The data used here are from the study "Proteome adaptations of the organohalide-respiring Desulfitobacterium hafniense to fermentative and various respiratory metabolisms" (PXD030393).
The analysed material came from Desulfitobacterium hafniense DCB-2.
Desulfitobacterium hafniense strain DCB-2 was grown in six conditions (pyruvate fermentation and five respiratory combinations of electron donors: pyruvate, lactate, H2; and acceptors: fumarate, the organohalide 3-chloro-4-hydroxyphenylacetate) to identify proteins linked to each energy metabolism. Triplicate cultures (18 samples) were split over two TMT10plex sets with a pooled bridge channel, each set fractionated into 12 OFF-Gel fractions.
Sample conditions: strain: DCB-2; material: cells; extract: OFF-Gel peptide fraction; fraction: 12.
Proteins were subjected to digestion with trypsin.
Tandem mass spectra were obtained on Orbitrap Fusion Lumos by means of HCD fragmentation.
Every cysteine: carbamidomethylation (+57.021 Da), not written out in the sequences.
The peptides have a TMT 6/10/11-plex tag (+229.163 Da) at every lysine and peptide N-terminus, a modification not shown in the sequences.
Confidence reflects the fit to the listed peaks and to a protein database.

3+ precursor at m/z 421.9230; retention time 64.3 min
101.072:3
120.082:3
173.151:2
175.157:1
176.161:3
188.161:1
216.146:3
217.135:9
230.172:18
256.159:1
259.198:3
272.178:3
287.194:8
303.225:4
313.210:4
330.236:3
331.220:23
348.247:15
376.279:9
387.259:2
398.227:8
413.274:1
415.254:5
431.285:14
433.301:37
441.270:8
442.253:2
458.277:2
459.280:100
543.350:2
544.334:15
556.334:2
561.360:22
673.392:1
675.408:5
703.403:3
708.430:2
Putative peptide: TQPFQGK
Confidence in the match: high, 99%
PTMs: only the fixed ones
Chemical formula: C52[13C]8H96N12[15N]2O15
Calculated monoisotopic mass: 1262.7389 Da
Precursor mass error: +6.6 ppm
Share of listed intensity explained: 78%
Bond coverage: 6 of 6
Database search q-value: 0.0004
Species: Desulfitobacterium hafniense
Measured neutral mass: 1262.747 Da
Ions assigned: 376.279 -> y1 +K; 433.301 -> y2 +G; 561.360 -> y3 +Q; 708.430 -> y4 +F; 331.220 -> b1 +T; 459.280 -> b2 +Q; 556.334 -> b3 +P; 703.403 -> b4 +F; 543.350 -> y3-H2O; 544.334 -> y3-NH3; 441.270 -> b2-H2O; 442.253 -> b2-NH3; 303.225 -> a1; 431.285 -> a2; 675.408 -> a4; 101.072 -> immonium Q; 120.082 -> immonium F; 230.172 -> cleaved tag